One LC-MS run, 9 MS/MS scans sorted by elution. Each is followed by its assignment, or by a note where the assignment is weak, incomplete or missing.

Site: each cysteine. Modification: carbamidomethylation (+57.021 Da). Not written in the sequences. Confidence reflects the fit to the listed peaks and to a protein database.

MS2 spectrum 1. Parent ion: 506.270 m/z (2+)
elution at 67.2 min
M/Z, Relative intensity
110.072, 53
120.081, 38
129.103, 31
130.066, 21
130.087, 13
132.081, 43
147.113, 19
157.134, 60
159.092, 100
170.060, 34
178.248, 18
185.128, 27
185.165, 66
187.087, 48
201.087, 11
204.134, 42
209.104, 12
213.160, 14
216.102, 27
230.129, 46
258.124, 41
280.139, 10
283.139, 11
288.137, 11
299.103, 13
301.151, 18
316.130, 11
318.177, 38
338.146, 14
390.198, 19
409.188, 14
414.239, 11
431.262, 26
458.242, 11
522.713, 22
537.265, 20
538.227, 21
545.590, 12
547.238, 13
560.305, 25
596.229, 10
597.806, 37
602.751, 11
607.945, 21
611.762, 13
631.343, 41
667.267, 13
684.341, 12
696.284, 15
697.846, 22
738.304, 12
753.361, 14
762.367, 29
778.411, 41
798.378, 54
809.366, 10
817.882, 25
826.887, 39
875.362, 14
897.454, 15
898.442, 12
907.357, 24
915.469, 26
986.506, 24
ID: LVNFFGADK as its M+1 isotope (very high)
Fragment annotation: imm(F) 120.081, y1-H2O 129.103, y1-NH3 130.087, y1 147.113, a2 185.165, y4-NH3++ 187.087, b2 213.160, y4 390.198, y5 537.265, y6 684.341, y7 798.378, y8 897.454

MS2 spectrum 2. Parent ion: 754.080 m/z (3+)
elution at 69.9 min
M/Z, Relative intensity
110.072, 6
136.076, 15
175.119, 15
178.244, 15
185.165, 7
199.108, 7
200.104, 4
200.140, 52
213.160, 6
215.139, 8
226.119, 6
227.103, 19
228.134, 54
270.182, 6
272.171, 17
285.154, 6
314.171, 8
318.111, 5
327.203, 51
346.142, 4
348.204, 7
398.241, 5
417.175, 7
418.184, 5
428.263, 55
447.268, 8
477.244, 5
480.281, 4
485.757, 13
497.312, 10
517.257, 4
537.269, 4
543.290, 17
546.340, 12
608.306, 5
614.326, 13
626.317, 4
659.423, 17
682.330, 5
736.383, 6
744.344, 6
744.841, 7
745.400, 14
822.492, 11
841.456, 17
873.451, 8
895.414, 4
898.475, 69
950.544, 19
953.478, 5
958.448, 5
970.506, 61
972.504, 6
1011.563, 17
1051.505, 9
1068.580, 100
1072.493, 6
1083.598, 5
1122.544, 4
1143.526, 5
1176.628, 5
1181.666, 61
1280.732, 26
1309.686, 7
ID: PLHVVLYQPEIPQNTGNIAR as its M+1 isotope (very high)
Fragment annotation: imm(H) 110.072, imm(Y) 136.076, y1 175.119, internal GNI 285.154, b3 348.204, b4 447.268, y9-NH3++ 477.244, y9++ 485.757, b5 546.340, y6-NH3 614.326, b6 659.423, y7 745.400, b7 822.492, y8 873.451, y16-NH3++ 898.475, b8 950.544, y9-NH3 953.478, y9 970.506, y10 1083.598, b10 1176.628, y12 1309.686

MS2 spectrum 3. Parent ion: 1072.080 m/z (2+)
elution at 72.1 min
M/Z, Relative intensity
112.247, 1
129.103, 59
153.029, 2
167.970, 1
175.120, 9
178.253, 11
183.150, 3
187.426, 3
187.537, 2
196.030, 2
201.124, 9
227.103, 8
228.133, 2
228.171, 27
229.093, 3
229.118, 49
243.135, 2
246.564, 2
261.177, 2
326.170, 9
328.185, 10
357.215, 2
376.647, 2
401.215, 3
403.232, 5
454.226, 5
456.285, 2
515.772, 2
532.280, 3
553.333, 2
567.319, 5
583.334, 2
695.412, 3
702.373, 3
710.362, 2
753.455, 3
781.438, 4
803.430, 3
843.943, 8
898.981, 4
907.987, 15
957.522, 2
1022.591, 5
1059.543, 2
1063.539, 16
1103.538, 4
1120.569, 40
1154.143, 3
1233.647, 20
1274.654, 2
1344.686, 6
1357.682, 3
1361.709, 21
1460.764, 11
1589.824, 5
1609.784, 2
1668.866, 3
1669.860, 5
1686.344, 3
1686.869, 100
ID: VEVKPEVQLGPYTGLEVER as its M+1 isotope (very high)
Fragment annotation: y1 175.120, a2 201.124, internal PE 227.103, internal VQ 228.133, internal VK 228.171, b2 229.118, internal LE 243.135, internal PEV 326.170, b3 328.185, internal EVK 357.215, y3 403.232, b4 456.285, y4 532.280, b5 553.333, internal PEVQL 567.319, y6 702.373, a7 753.455, b7 781.438, y7 803.430, y15++ 843.943, y16-H2O++ 898.981, y16++ 907.987, y17++ 957.522, b9 1022.591, y9 1063.539, y10-NH3 1103.538, y10 1120.569, y11 1233.647, y12-NH3 1344.686, y12 1361.709, y13 1460.764, y14 1589.824, y15-H2O 1668.866, y15-NH3 1669.860, y15 1686.869

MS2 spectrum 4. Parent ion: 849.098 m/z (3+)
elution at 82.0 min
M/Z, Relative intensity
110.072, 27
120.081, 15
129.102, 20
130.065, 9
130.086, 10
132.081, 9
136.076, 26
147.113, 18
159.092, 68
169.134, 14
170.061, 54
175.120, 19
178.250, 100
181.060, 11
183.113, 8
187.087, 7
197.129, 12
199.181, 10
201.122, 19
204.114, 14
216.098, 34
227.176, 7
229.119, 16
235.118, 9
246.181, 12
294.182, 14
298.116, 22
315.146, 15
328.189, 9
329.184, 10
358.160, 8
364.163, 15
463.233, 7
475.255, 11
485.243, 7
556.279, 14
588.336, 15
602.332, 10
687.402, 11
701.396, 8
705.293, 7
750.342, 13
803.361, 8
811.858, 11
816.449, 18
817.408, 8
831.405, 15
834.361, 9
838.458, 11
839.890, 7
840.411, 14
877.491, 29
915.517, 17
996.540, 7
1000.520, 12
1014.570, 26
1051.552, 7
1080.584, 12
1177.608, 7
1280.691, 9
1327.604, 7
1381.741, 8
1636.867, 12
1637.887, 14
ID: WQETPEHPGGQSPVVVEVLNDVK as its M+1 isotope (very high)
Fragment annotation: imm(H) 110.072, y1-H2O 129.102, y1-NH3 130.086, y1 147.113, imm(W) 159.092, y2 246.181, b2-NH3 298.116, b2 315.146, internal VVE 328.189, internal PEH 364.163, y4 475.255, y5 588.336, y6 687.402, y7 816.449, y8 915.517, y19++ 1000.520

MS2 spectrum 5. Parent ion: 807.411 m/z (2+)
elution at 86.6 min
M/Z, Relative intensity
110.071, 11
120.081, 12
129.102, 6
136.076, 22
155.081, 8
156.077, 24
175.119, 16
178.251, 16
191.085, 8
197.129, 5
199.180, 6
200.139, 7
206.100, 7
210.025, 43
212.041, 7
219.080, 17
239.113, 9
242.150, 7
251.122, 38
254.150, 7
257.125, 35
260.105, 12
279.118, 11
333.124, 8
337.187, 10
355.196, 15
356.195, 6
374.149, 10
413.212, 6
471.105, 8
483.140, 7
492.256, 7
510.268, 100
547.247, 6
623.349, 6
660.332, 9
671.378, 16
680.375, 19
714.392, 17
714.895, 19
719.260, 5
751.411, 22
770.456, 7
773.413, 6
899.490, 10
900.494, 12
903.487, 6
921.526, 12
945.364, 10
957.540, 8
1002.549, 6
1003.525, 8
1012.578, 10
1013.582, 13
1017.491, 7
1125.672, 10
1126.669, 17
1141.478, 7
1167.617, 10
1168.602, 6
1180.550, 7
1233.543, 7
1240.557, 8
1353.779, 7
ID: M[Oxidation]ANLGTETAFMVLAK as its M+1 isotope (very low)
Fragment annotation: imm(F) 120.081, y1-H2O 129.102, b2-CH4SO 155.081, a2 191.085, y2-H2O 200.139, b2 219.080, b3 333.124, y11 1167.617

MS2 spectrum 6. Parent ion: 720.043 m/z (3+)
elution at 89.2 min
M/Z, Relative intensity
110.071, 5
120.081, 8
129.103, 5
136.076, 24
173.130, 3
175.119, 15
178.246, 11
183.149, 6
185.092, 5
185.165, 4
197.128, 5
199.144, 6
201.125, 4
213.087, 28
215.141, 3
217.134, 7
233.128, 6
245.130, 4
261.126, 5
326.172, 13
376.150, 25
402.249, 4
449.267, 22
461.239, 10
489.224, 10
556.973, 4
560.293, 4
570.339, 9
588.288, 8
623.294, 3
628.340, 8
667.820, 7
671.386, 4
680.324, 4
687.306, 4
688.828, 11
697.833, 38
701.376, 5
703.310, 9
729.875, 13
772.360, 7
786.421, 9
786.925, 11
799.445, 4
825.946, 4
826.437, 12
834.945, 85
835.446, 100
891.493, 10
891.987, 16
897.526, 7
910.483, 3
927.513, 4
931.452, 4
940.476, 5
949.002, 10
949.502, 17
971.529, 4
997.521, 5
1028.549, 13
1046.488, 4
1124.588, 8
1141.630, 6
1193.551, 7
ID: YPDLPLGNFQDIRPEINR as its M+1 isotope (very high)
Fragment annotation: imm(F) 120.081, imm(Y) 136.076, y1 175.119, a2 233.128, b2 261.126, internal PDL 326.172, b3 376.150, y3 402.249, y7++ 449.267, y5 628.340, y11++ 701.376, y12++ 729.875, y13++ 786.421, y13++ iso1 786.925, y14-H2O++ 825.946, y14-NH3++ 826.437, y14++ 834.945, y14++ iso1 835.446, y15++ 891.493, y15++ iso1 891.987, y7 897.526, y16-NH3++ 940.476, y16++ 949.002, y16++ iso1 949.502, y17++ 997.521

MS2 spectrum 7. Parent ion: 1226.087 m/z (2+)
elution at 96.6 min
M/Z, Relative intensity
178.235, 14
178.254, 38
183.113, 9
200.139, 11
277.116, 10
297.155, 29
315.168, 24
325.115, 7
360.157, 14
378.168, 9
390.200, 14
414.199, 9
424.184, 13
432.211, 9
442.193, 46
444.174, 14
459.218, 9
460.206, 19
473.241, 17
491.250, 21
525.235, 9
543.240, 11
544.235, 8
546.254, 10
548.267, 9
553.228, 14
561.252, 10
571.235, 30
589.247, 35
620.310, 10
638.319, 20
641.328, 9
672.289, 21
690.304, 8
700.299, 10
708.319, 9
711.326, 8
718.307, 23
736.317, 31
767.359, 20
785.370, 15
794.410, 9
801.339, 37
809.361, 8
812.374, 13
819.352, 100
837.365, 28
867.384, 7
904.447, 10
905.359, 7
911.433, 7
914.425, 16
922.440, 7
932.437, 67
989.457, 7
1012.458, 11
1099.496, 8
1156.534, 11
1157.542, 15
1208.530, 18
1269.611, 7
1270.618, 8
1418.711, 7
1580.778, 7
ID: VTNIPGSSDYFLGGMVTYSNEAK as its M+1 isotope (high)
Fragment annotation: b2-H2O 183.113, y2-H2O 200.139, b3-H2O 297.155, b3 315.168, y5 548.267, y6 711.326, y7 812.374, y8 911.433, y10 1099.496, y11 1156.534, y11 iso1 1157.542, y12 1269.611, y12 iso1 1270.618

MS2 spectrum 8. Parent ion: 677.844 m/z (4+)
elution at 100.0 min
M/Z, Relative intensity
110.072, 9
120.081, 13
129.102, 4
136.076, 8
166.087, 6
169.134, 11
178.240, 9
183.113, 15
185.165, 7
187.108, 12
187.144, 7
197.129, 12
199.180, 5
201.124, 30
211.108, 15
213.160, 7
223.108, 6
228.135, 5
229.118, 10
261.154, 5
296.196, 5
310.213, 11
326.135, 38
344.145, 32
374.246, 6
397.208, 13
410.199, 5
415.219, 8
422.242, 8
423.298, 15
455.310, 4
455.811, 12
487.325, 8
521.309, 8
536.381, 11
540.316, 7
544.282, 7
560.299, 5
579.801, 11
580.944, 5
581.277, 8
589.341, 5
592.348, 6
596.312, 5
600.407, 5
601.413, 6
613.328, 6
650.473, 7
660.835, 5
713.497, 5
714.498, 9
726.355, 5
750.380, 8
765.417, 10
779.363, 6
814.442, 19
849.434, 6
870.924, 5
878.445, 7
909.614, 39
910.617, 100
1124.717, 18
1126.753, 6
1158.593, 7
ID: TIHAHPTLSEAVMEAAEAVHGLSIHS (high)
Cleavage: one end was not made by the enzyme
Fragment annotation: imm(H) 110.072, a2 187.144, b2-H2O 197.129, b10++ 544.282, b5 560.299, b11++ 579.801, y12++ 596.312, y6 613.328, y13++ 660.835, y14++ 726.355, b11 1158.593

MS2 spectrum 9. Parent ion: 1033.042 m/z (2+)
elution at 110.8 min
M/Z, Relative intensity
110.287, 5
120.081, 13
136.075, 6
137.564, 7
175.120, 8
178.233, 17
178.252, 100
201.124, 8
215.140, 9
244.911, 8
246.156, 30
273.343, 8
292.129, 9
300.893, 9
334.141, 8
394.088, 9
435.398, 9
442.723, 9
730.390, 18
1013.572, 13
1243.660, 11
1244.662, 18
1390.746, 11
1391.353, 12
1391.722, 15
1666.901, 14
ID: VGIEFQFTEALVGGAAIDAR as its M+1 isotope (high)
Fragment annotation: imm(F) 120.081, y1 175.120, y2 246.156, y8 730.390, y11 1013.572, y13 1243.660, y13 iso1 1244.662, y14 1390.746, b13 1391.722

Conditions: Biological source: Moorella thermoacetica ATCC 39073. Digest: trypsin. Peptides were fragmented with HCD and the spectra were recorded on Orbitrap Fusion Lumos.